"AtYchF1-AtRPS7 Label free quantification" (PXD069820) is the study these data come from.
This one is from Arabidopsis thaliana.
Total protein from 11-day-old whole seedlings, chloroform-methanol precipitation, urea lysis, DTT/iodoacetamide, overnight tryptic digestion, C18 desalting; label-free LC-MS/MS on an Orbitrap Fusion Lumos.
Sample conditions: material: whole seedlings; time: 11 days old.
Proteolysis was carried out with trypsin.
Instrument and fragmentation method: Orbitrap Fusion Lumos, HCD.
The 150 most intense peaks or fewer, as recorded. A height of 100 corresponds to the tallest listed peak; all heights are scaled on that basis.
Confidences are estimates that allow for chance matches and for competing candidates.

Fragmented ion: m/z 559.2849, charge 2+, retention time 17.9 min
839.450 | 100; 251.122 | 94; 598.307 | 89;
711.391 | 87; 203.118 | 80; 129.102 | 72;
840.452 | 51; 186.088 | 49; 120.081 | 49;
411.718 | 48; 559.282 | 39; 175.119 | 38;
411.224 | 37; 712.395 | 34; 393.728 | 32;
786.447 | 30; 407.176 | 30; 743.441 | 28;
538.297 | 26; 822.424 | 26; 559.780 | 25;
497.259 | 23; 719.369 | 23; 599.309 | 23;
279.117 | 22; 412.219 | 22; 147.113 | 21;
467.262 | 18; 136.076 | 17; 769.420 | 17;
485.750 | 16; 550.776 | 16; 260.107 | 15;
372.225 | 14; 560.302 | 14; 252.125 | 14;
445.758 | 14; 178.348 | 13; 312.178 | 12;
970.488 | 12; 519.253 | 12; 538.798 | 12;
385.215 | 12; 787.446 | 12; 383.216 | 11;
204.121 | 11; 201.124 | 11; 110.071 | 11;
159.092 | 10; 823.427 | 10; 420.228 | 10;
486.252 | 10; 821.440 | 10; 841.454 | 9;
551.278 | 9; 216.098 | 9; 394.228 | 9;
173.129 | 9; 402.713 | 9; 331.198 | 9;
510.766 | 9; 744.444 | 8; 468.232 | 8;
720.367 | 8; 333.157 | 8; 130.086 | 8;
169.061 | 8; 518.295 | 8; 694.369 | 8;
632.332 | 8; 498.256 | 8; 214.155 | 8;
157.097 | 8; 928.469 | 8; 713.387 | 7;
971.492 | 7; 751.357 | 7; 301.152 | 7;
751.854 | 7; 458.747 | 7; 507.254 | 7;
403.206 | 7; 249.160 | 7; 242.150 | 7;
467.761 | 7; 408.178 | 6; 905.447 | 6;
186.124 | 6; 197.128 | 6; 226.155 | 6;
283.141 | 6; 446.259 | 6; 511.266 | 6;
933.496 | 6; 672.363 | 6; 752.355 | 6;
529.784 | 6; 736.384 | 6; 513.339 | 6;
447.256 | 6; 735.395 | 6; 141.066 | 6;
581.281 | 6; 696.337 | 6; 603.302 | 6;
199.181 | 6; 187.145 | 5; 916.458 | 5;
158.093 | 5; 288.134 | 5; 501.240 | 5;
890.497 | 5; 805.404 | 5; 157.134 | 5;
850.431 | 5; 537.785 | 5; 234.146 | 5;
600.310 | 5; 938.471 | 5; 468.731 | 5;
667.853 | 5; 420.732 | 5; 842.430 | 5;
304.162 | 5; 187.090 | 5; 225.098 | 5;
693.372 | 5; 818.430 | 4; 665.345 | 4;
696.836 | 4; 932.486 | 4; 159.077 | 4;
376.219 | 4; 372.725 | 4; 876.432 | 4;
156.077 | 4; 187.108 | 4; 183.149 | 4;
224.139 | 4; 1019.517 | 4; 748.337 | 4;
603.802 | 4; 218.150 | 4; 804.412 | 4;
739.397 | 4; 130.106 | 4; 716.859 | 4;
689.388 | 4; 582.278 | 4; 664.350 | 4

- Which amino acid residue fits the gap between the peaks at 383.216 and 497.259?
  The residue matching the gap of 114.043 is asparagine (N), residue mass 114.043.

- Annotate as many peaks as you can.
  839.450 y7, 251.122 a2, 598.307 y5, 711.391 y6, 840.452 y7 isotope, 186.088 internal-NA, 120.081 imm F, 411.718 y7-NH3 2+, 559.282 p 2+, 175.119 y1, 411.224 y7-H2O 2+, 712.395 y6 isotope, 407.176 b3, 822.424 y7-NH3, 559.780 p 2+ isotope, 497.259 y4, 599.309 y5 isotope, 279.117 b2, 412.219 y7-NH3 2+ isotope, 485.750 y8 2+, 260.107 internal-MQ, 252.125 a2 isotope, 312.178 y2, 970.488 y8, 383.216 y3, 110.071 imm H, 823.427 y7-NH3 isotope, 420.228 y7 2+, 486.252 y8 2+ isotope, 821.440 y7-H2O, 841.454 y7 2nd isotope, 216.098 internal-TN, 694.369 y6-NH3, 214.155 internal-QL-CO, 971.492 y8 isotope, 242.150 internal-QL, 408.178 b3 isotope, 581.281 y5-NH3, 603.302 b5-H2O, 158.093 y1-NH3, 600.310 y5 2nd isotope, 420.732 y7 2+ isotope, 187.090 internal-NA isotope

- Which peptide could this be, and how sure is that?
  FMQLTNAHR
Confidence: almost certain, 99%

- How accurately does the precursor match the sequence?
  Compared with the calculated m/z (559.2822), the error amounts to +4.8 ppm.

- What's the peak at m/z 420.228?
  That peak, m/z 420.228, is y7 2+: the last 7 residues (QLTNAHR), charge 2+.

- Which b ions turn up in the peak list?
  b2 and b3.